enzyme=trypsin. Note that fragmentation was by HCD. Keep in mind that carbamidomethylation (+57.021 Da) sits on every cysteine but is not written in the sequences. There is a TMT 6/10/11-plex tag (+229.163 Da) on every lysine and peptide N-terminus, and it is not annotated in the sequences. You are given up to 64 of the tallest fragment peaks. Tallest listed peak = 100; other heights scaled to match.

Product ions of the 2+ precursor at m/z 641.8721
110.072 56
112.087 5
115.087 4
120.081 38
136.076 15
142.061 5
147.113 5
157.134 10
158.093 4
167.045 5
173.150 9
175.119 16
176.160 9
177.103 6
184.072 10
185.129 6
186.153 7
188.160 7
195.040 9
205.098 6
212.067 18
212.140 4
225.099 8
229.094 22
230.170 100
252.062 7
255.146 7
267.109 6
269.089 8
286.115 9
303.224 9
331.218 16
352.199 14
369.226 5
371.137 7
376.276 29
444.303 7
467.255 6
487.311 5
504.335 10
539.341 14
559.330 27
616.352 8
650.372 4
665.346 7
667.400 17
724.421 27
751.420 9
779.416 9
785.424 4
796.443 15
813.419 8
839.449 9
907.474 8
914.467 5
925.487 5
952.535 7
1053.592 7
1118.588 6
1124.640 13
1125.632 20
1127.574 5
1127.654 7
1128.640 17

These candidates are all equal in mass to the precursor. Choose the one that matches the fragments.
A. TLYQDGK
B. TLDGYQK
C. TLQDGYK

Result: B, TLDGYQK. Ion types: b and y; matched: 6 for A, 12 for B and 7 for C.

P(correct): 0.99
Fragment ions:
imm. Y	136.08
cleaved tag	230.17
a1+	303.22
b1+	331.22
y1+	376.28
b2+	444.30
y2-NH3+	487.31
y2+	504.34
b3+	559.33
b4+	616.35
y3-NH3+	650.37
y3+	667.40
y4+	724.42
a5+	751.42
b5+	779.42
y5+	839.45
b6+	907.47
y6+	952.54